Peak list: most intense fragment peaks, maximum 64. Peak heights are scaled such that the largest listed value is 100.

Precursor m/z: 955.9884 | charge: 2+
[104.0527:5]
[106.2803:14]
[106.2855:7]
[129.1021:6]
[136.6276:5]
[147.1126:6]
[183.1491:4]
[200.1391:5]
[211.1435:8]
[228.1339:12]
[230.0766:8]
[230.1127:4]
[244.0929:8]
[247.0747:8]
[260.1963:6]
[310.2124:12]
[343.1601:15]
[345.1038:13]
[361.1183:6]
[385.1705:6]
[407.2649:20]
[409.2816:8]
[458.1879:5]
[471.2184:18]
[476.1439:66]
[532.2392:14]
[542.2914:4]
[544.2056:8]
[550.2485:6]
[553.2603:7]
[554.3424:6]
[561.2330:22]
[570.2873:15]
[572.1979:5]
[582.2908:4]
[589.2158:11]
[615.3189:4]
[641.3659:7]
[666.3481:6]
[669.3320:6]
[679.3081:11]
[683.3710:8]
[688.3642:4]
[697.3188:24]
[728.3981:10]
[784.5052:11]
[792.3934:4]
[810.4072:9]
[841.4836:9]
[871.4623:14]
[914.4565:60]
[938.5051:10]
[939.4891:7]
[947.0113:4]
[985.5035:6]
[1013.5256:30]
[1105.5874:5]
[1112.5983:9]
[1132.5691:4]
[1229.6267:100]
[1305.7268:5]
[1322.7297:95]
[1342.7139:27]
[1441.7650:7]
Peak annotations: 1322.7297 y13, 476.1439 b4, 914.4565 y9, 1013.5256 y10, 343.1601 int NDI, 345.1038 int DND, 310.2124 int PLV, 1112.5983 y11, 409.2816 int PLVV, 247.0747 b2, 361.1183 b3, 129.1021 y1-H2O, 147.1126 y1, 200.1391 y2-H2O, 458.1879 int DNDI, 572.1979 b5-NH3, 104.0527 Imm-M, 582.2908 int PEVNAA, 688.3642 y7
Best candidate: MDNDIPLVVPEVNAADAK [highly likely, 90%]
Chemical formula: C82H135N21O29S; Precursor error: +8.7 ppm; Intensity explained: 41%; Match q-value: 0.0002; Residues whose order the peaks leave open: M1-D2, P6-L7, P10-E11, V12-A17

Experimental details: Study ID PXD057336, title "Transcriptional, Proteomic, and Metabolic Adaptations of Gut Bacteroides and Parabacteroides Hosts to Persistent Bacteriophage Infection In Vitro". The proteins underwent trypsin digestion. The fragmentation method was HCD, and the measurements were made on Orbitrap Exploris 480.